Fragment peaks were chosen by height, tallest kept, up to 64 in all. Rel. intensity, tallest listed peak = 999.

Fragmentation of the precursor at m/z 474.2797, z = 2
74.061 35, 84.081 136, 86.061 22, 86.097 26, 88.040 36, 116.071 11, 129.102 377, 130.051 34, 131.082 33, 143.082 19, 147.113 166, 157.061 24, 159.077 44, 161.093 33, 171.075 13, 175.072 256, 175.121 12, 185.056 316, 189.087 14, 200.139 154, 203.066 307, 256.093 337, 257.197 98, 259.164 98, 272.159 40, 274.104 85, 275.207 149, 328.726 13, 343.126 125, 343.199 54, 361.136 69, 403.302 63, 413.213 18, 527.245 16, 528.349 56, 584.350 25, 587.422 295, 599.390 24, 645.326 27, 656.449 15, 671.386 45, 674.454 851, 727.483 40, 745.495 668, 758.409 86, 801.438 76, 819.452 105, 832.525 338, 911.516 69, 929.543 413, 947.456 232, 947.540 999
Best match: DSASLAKKK 99%
PTMs: none | Theoretical neutral mass: 946.5447 Da | Precursor error: +0.1 ppm | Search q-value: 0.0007 | Protein match: Lysine-specific demethylase 3B (KDM3B, Q7LBC6) | Location: 682-690 | Organism: Homo sapiens | Precursor neutral mass: 946.545 Da | Order not fixed by the main ion series: L5-A6
Fragment ions:
74.061 35 <unknown>, 84.081 136 <K-NH3 immonium>, 86.061 22 <unknown>, 86.097 26 <L/I immonium>, 88.040 36 <a1>, 116.071 11 <unknown>, 129.102 377 <y1-H2O>, 130.051 34 <unknown>, 131.082 33 <internal SA-CO>, 143.082 19 <unknown>, 147.113 166 <y1>, 157.061 24 <unknown>, 159.077 44 <internal SA>, 161.093 33 <unknown>, 171.075 13 <unknown>, 175.072 256 <a2>, 175.121 12 <unknown>, 185.056 316 <b2-H2O>, 189.087 14 <unknown>, 200.139 154 <internal AK>, 203.066 307 <b2>, 256.093 337 <b3-H2O>, 257.197 98 <y2-H2O>, 259.164 98 <unknown>, 272.159 40 <internal ASL>, 274.104 85 <b3>, 275.207 149 <y2>, 328.726 13 <y6-H2O++>, 343.126 125 <b4-H2O>, 343.199 54 <internal ASLA>, 361.136 69 <b4>, 403.302 63 <y3>, 413.213 18 <unknown>, 527.245 16 <b6-H2O>, 528.349 56 <unknown>, 584.350 25 <unknown>, 587.422 295 <y5>, 599.390 24 <unknown>, 645.326 27 <unknown>, 656.449 15 <y6-H2O>, 671.386 45 <unknown>, 674.454 851 <y6>, 727.483 40 <y7-H2O>, 745.495 668 <y7>, 758.409 86 <unknown>, 801.438 76 <b8>, 819.452 105 <unknown>, 832.525 338 <y8>, 911.516 69 <unknown>, 929.543 413 <unknown>, 947.456 232 <unknown>, 947.540 999 <unknown>

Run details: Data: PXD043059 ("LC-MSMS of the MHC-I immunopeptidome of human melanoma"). The sample under study is from Homo sapiens. Sample details: extract: MHC class I immunoprecipitated peptides. The workflow contained no protease digestion step. What were the spectra measured on? orbitrap.